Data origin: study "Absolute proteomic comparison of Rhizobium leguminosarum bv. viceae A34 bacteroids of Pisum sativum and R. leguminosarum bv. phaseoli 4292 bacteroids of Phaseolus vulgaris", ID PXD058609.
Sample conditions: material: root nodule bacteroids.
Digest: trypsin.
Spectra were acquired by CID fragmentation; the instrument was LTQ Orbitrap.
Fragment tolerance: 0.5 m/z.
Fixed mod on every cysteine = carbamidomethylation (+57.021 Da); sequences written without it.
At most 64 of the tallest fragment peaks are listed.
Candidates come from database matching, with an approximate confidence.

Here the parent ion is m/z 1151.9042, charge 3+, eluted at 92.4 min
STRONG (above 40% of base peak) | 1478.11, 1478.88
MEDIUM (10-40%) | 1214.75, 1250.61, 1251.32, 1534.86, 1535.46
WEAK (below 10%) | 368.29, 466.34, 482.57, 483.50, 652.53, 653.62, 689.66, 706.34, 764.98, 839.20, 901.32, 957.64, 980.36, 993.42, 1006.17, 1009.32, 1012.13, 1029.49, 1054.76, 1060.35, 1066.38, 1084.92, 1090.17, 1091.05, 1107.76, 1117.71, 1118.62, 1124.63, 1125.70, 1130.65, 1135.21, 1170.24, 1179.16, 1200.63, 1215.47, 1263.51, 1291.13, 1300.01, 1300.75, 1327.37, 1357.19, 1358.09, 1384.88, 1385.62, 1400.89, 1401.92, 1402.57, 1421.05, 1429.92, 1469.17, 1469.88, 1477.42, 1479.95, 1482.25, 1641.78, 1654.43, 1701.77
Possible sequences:
1. VSAQNPGSDVAAETAAALAASSIVFRDSDPAYSSK (prob. 90%)
Modified residues: none; Calculated monoisotopic mass: 3452.6696 Da; Precursor error: +6.1 ppm; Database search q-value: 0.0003; Organism: Phaseolus vulgaris
Identified fragments:
  652.53 y6
  1125.70 y10
  957.64 y18++
  1179.16 y23++
  1214.75 y24++
  1250.61 y25++
  1300.01 y26++
  1357.19 y27++
  1400.89 y28++
  1478.11 y30++
  1534.86 y31++
  1469.88 b16
  1300.75 b27++
  1170.24 y23-H2O++